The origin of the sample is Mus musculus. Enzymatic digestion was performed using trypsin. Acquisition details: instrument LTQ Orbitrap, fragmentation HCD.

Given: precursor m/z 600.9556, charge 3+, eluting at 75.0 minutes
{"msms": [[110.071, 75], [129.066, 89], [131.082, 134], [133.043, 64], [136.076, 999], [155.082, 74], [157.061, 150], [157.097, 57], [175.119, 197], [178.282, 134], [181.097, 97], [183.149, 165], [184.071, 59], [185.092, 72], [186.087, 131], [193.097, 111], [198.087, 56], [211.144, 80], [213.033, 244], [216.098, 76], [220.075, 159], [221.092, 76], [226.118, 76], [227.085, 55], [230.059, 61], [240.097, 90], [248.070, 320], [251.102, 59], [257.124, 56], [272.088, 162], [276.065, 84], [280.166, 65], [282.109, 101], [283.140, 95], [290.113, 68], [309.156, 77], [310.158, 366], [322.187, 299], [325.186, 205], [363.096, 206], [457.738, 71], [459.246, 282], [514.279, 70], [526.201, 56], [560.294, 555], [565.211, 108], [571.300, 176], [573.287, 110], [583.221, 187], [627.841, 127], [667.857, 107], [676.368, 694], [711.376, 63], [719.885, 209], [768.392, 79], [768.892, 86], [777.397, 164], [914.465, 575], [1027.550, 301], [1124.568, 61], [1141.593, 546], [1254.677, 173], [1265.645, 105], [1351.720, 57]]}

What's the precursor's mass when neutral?
Neutral mass = 3 × (m/z − 1.00728) = 1799.845 Da.

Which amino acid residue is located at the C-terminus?
Arginine, i.e. R.

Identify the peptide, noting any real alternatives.
SC[Carbamidomethyl]DSPLNLK[Biotin]THFR
Estimated probability: 0.90

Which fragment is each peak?
y1 at 175.119, y2 at 322.187, y3 at 459.246, y4 at 560.294, y5 at 914.465, y5^2 at 457.738, y6 at 1027.550, y6^2 at 514.279, y7 at 1141.593, y7^2 at 571.300, y8 at 1254.677, y8^2 at 627.841, y9 at 1351.720, y9^2 at 676.368, y10^2 at 719.885, y11^2 at 777.397, b2 at 248.070, b3 at 363.096, y7-17 at 1124.568, y9-17^2 at 667.857, y10-17^2 at 711.376, y11-18^2 at 768.392, y11-17^2 at 768.892, b2-18 at 230.059, a2 at 220.075, internal SP-28 at 157.097, internal PL-28 at 183.149, internal SP at 185.092, internal PL at 211.144, internal C[Carbamidomethyl]D at 276.065, internal PLN at 325.186, imm(H) at 110.071, imm(C(cam)) at 133.043

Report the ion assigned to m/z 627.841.
The signal at m/z 627.841 is annotated y8^2: the last 8 residues (LNLKTHFR), charge 2+.

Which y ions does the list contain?
y1, y2, y3, y4, y5, y6, y7, y8, y9, y10 and y11.

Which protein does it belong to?
Zinc finger protein 687 (Znf687, Q9D2D7), residues 1208 to 1220.

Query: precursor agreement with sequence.
The calculated value is m/z 600.9555, and the resulting error is +0.1 ppm.